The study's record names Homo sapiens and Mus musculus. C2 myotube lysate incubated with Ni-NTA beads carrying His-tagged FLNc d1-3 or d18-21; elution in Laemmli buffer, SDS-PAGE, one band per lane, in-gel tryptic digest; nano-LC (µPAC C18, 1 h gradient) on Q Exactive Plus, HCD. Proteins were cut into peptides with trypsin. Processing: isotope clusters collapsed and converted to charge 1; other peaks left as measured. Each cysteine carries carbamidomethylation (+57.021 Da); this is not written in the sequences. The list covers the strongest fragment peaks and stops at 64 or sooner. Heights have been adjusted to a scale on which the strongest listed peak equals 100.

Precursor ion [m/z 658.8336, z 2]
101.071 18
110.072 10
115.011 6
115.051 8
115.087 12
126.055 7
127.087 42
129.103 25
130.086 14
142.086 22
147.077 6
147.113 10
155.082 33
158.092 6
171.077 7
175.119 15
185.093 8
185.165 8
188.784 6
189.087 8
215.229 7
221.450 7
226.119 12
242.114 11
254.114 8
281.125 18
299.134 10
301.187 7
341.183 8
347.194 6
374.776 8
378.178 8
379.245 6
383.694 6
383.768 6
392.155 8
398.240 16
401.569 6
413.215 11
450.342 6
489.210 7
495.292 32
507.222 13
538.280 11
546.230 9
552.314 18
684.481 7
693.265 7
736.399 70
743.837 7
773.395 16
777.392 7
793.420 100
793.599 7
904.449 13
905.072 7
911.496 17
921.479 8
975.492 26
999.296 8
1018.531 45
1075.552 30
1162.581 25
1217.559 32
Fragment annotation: 147.113 (y1 +K), 301.187 (y3 +GP), 398.240 (y4 +P), 495.292 (y5 +P), 552.314 (y6 +G), 736.399 (y8 +PS), 793.420 (y9 +G), 921.479 (y10 +Q), 1018.531 (y11 +P), 1075.552 (y12 +G), 538.280 (y12^2), 1162.581 (y13 +S), 155.082 (b2 +GP), 242.114 (b3 +S), 299.134 (b4 +G), 129.103 (y1-H2O), 130.086 (y1-NH3), 904.449 (y10-NH3), 281.125 (b4-H2O), 378.178 (b5-H2O), 507.222 (b6-NH3), 127.087 (a2), 185.093 (internal PS), 226.119 (internal PQ), 101.071 (imm(Q))
Putative peptide: GPSGPQGPSGPPGPK, probability 0.99
Calculated mass: 1315.6521 Da
Error: +0.4 ppm
Explained intensity: 61%
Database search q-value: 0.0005
Source protein: Collagen alpha-1(I) chain (Col1a1, P11087)
Taxon: Mus musculus
Precursor neutral mass: 1315.653 Da